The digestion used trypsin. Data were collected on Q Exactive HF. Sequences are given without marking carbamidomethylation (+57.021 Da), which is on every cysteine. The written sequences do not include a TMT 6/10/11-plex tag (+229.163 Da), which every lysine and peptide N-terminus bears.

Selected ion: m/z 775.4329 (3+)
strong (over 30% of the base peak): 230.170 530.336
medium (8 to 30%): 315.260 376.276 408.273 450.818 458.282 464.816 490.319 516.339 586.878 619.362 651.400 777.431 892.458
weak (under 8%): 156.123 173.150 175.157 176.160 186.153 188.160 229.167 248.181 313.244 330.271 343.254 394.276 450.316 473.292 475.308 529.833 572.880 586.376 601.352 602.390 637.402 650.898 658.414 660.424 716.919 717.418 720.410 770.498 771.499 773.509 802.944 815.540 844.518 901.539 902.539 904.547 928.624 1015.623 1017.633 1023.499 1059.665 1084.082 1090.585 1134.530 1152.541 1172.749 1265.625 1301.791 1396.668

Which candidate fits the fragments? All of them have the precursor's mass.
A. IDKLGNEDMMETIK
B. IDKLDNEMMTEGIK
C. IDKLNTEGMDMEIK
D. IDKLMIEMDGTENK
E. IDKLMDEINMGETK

D, sequence IDKLMIEMDGTENK. The counts of b and y ions that match are 8 for A, 8 for B, 8 for C, 24 for D and 11 for E.

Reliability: confident, 99%
Assigned peaks:
intact tag 230.170
a1 315.260
b1 343.254
y1 376.276
b3(2+) 408.273
b2 458.282
b4(2+) 464.816
y2-NH3 473.292
y2 490.319
b5(2+) 530.336
DKL internal 586.376
b6(2+) 586.878
y3-H2O 601.352
KLM internal 602.390
y3 619.362
b7(2+) 651.400
b8(2+) 716.919
DKLM internal 717.418
y4 720.410
y5 777.431
b10(2+) 802.944
b3 815.540
y6 892.458
b4 928.624
y7 1023.499
b5 1059.665
y8-H2O 1134.530
y8 1152.541
b6 1172.749
y9 1265.625
b7 1301.791
y10 1396.668